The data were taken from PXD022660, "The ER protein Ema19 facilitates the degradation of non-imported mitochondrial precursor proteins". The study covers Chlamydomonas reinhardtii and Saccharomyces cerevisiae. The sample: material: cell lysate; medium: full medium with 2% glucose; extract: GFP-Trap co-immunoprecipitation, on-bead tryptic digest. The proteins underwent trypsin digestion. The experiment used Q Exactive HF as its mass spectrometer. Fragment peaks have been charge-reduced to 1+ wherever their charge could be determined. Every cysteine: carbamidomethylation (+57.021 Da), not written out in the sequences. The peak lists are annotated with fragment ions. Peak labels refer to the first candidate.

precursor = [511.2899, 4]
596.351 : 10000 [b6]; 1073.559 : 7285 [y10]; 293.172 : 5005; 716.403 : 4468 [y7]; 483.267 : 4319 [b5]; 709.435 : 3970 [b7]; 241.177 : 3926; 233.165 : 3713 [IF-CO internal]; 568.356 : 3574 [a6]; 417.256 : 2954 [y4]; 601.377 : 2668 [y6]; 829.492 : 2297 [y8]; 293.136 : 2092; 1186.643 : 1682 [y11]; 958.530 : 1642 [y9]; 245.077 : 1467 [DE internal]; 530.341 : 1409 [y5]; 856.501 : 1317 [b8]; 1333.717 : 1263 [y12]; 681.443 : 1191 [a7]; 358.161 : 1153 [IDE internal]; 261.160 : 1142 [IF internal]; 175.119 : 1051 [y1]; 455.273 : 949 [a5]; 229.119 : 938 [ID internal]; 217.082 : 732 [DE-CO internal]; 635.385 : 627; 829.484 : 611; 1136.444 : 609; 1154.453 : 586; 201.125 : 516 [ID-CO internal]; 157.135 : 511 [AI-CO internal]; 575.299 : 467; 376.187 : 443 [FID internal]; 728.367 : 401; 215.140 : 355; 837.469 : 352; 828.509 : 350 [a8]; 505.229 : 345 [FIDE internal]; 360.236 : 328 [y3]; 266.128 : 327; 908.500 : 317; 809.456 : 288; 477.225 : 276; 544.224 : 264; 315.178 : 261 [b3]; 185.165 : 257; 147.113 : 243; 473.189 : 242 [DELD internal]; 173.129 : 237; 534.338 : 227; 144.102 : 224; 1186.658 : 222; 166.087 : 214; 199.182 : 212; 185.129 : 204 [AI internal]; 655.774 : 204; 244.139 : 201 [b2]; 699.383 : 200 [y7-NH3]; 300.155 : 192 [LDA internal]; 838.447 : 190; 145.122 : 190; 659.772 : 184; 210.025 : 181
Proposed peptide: SRAPAIIFIDELDAIGGKR
ID confidence: 99%
Elemental formula: C91H152N26O27
Calculated mass: 2041.1320 Da
Precursor mass error: -0.7 ppm
Backbone bonds with an ion: 15 of 18
From protein: Mitochondrial inner membrane i-AAA protease supercomplex subunit YME1 (YME1, P32795)
Position in protein: 371-389
Residues the ladder does not order: S1-R2, P4-A5, G17-K18